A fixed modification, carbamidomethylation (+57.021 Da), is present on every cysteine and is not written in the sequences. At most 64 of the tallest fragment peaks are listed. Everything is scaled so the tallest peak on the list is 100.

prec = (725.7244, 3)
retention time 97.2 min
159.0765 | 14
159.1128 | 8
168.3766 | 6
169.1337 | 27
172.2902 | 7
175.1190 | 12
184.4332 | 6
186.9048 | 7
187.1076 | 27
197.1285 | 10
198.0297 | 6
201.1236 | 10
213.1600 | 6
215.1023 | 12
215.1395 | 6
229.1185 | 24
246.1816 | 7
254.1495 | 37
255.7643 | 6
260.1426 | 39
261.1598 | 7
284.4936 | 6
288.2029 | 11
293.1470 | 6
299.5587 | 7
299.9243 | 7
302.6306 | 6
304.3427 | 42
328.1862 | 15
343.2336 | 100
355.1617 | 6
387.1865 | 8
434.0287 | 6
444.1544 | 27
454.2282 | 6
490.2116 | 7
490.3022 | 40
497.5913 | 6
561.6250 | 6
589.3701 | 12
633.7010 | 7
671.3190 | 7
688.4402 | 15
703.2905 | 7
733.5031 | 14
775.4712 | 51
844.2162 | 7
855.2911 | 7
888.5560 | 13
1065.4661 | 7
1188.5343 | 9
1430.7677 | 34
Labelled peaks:
  246.1816 y2+ +VK
  343.2336 y3+ +P
  490.3022 y4+ +F
  589.3701 y5+ +V
  688.4402 y6+ +V
  775.4712 y7+ +S
  888.5560 y8+ +L
  1430.7677 y13+
  159.0765 b2+ +GT
  387.1865 b4+ +LD
  1188.5343 b11+
  254.1495 b3-H2O+
  159.1128 internal SV-CO
  169.1337 internal PV-CO
  187.1076 internal SV
  197.1285 internal PV
  201.1236 internal LS
  213.1600 internal VL
  215.1023 internal DV
  215.1395 internal TL
  229.1185 internal LD
  260.1426 internal MK
  328.1862 internal LDV
  444.1544 internal PCAD
Top candidate: GTLDVMKPCADVLSVVFPVK [0.99]
Modified residues: only the fixed ones; Precursor error: +1.6 ppm; Intensity explained: 70%; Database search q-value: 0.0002; Measured neutral mass: 2174.151 Da; Order taken from the database: G1-T2, L3-D4, V5-K7, P8-D11, V19-K20

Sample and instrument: The enzyme used for digestion was trypsin. The mass spectrometer used for acquisition was Q Exactive.